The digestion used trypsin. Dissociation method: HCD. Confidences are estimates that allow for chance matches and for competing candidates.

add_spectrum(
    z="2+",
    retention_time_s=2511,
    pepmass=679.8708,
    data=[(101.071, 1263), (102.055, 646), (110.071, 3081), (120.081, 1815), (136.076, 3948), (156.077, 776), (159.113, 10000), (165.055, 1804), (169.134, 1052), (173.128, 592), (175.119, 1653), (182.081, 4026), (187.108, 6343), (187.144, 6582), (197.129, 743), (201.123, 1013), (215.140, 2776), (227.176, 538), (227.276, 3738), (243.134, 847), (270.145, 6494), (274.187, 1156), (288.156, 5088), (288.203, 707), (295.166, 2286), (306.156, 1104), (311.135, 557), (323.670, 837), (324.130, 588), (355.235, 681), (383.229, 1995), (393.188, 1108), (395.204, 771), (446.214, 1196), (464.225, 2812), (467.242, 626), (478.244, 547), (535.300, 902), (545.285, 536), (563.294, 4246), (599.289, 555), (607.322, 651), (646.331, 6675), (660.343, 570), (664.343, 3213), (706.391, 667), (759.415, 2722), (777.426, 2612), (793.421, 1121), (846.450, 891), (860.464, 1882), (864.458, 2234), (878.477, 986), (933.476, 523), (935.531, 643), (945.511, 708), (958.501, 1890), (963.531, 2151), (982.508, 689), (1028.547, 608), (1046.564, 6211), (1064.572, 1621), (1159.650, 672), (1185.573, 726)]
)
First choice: SVTIPAHSAVTLY
Match confidence: 0.99
Competing matches: none found
Modified residues: none
Calculated mass: 1357.7242 Da
Matched intensity: 65%
Bonds covered: 9 of 12
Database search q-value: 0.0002
Specificity: one end was not made by the enzyme
Stretches of unproven order: S1-V2, P5-H7
Fragment assignments:
ion	m/z
imm H	110.07
imm Y	136.08
a2	159.11
int VT-CO	173.13
y1	182.08
b2	187.11
int TI-CO	187.14
int TI-H2O	197.13
int VT	201.12
int TI	215.14
b3-H2O	270.15
b3	288.16
y2	295.17
int PAH	306.16
b4-H2O	383.23
int PAHS	393.19
int HSAV	395.20
int PAHSA	464.23
int PAHSAV	563.29
b7	706.39
b8	793.42
b9-H2O	846.45
b9	864.46
a10	935.53
b10-H2O	945.51
y9	958.50
b10	963.53
b11-H2O	1046.56
b11	1064.57
b12-H2O	1159.65